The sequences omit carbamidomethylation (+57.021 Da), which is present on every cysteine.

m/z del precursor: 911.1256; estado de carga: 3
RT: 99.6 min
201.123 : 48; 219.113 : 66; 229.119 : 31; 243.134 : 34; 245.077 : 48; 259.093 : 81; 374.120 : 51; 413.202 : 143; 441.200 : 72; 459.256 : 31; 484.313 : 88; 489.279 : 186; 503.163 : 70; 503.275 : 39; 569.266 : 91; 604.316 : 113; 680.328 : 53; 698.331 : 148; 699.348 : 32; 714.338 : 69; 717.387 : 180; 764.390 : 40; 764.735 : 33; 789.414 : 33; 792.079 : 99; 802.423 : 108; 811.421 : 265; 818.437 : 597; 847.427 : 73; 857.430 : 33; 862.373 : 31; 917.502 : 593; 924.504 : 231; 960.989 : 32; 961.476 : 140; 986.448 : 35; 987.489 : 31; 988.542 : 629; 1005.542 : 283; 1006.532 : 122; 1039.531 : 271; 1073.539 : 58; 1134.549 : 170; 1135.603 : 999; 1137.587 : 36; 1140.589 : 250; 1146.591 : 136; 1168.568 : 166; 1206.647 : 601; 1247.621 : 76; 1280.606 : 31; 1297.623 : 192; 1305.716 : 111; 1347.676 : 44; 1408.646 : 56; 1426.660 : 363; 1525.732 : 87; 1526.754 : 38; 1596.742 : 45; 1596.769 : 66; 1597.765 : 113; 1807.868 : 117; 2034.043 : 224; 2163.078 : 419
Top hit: [Gln->pyro-Glu]-QTDIKEILDEEEVAFAVTLDRGEK (near certain)
Modified residues: cyclisation to pyroglutamate on the N-terminus
Formula: C119H191N29O44
Precursor error: -1.8 ppm
Backbone bonds with an ion: 16 of 23
From protein: Alanine--tRNA ligase (ALA1, A0A8S8ZG11)
Position in protein: 513-536
Organism: Sordaria macrospora
Precursor neutral mass: 2730.355 Da
Stretches of unproven order: Q1-I4, L19-D20, R21-K24
Peak annotations:
m/z 489.279: y4
m/z 717.387: y6 +LD
m/z 818.437: y7 +T
m/z 917.502: y8 +V
m/z 459.256: y8^2
m/z 988.542: y9 +A
m/z 1135.603: y10 +F
m/z 1206.647: y11 +A
m/z 1305.716: y12 +V
m/z 1807.868: y16
m/z 960.989: y17^2 +L
m/z 2034.043: y18 +I
m/z 2163.078: y19 +E
m/z 441.200: b4
m/z 698.331: b6 +KE
m/z 811.421: b7 +I
m/z 924.504: b8 +L
m/z 1039.531: b9 +D
m/z 1168.568: b10 +E
m/z 1297.623: b11 +E
m/z 1426.660: b12 +E
m/z 1525.732: b13 +V
m/z 1596.769: b14 +A
m/z 1073.539: y19-NH3^2
m/z 1137.587: y20-NH3^2
m/z 680.328: b6-H2O
m/z 1280.606: b11-NH3
m/z 1408.646: b12-H2O
m/z 413.202: a4
m/z 201.123: int. VT
m/z 219.113: int. AF
m/z 229.119: int. DI
m/z 243.134: int. EI
m/z 245.077: int. DE
m/z 259.093: int. EE
m/z 374.120: int. DEE
m/z 484.313: int. IKEI
m/z 503.163: int. DEEE
m/z 1597.765: b14 isotope

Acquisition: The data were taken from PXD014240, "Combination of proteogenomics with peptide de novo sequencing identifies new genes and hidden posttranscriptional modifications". The specimen is from Sordaria macrospora. enzyme=trypsin.